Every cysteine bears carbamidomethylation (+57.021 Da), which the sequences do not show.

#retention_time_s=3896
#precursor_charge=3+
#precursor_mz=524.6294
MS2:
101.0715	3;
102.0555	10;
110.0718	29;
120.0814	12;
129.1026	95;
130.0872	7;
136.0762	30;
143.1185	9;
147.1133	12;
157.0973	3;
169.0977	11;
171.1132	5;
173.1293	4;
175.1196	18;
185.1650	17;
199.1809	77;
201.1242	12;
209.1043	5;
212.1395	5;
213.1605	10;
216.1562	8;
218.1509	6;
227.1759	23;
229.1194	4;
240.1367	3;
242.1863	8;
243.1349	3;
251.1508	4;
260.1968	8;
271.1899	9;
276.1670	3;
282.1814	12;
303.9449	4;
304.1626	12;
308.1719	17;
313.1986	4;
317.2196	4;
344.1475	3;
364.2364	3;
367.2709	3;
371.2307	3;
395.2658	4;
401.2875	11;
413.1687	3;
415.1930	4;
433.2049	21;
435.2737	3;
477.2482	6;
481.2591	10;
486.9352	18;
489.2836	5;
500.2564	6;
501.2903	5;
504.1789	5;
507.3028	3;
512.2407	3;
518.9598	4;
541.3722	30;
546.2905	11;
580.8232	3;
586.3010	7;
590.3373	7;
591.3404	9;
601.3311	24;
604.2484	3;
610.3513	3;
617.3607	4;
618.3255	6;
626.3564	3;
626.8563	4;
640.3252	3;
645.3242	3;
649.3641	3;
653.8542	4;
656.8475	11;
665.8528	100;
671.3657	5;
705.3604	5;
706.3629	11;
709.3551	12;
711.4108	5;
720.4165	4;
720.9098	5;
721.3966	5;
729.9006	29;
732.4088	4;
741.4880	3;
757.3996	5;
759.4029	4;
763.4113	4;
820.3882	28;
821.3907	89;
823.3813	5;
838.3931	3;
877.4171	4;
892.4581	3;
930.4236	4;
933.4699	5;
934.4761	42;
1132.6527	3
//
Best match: LKEAEREVTDLLR
Certainty: firm, 99%
Monoisotopic mass: 1570.8679 Da
Mass error: -1.0 ppm
Explained intensity: 22%
Bond coverage: 7 of 12
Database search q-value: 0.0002
Taxon: Mus musculus
Measured neutral mass: 1570.866 Da
Order not shown by the fragments: A4-E5, R6-V8, T9-D10
Identified fragments:
102.0555  immonium E
175.1196  y1
242.1863  b2
371.2307  b3
401.2875  y3
486.9352  y12+++
501.2903  y8++
518.9598  parent-NH3+++
586.3010  b10++
601.3311  y10++
617.3607  y5
656.8475  y11-H2O++
665.8528  y11++
729.9006  y12++
Likely co-fragmented peptide: ILDDICVAK [z=2] - y1 147.1133, y2 218.1509, b2 227.1759, y3 317.2196, y4 477.2482, y5 590.3373, y6 705.3604, y7 820.3882, y8 933.4699

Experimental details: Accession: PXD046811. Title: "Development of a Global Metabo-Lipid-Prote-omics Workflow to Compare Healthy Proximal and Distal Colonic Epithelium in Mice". Species of origin: Mus musculus. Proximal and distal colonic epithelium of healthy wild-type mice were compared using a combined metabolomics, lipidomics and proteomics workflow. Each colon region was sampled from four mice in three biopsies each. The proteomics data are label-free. Experimental condition: genotype: wild type; health: healthy. The peptides come from proteins digested with trypsin. Recorded with HCD fragmentation (instrument: Q Exactive HF-X).